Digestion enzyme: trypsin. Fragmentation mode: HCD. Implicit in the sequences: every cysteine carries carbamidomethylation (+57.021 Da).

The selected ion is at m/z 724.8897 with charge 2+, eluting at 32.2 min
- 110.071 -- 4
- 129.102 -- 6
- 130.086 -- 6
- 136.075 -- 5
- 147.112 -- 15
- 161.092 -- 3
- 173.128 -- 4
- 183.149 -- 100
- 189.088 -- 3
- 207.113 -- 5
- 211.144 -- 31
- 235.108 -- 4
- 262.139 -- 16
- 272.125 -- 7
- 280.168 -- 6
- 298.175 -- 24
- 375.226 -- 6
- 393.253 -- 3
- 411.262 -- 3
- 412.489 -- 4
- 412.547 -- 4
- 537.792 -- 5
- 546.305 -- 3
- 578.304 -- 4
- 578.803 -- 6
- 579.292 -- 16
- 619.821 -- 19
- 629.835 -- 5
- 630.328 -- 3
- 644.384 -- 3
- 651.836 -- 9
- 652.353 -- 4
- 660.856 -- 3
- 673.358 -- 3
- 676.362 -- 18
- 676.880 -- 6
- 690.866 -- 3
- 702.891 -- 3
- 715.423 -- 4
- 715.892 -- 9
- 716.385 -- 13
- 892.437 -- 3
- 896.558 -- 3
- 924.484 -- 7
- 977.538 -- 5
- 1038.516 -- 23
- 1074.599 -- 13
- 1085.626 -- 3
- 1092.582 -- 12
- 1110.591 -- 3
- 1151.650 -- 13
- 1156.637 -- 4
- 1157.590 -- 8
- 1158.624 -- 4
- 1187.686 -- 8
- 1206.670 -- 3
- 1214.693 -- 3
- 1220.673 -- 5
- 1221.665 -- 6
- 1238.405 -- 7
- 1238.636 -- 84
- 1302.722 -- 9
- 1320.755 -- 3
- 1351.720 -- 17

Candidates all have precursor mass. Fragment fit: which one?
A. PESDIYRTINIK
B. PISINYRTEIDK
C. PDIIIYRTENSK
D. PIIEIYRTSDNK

The answer is B. The b and y ions that match come to 4 for A, 13 for B, 4 for C and 7 for D.

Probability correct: 99%
Peak annotations:
m/z 129.102: y1-H2O+
m/z 130.086: y1-NH3+
m/z 136.075: imm Y
m/z 147.112: y1+
m/z 183.149: a2+
m/z 211.144: b2+
m/z 262.139: y2+
m/z 280.168: b3-H2O+
m/z 298.175: b3+
m/z 375.226: y3+
m/z 393.253: b4-H2O+
m/z 411.262: b4+
m/z 619.821: y10++
m/z 651.836: b11++
m/z 676.362: y11++
m/z 924.484: y7+
m/z 1038.516: y8+
m/z 1238.636: y10+
m/z 1351.720: y11+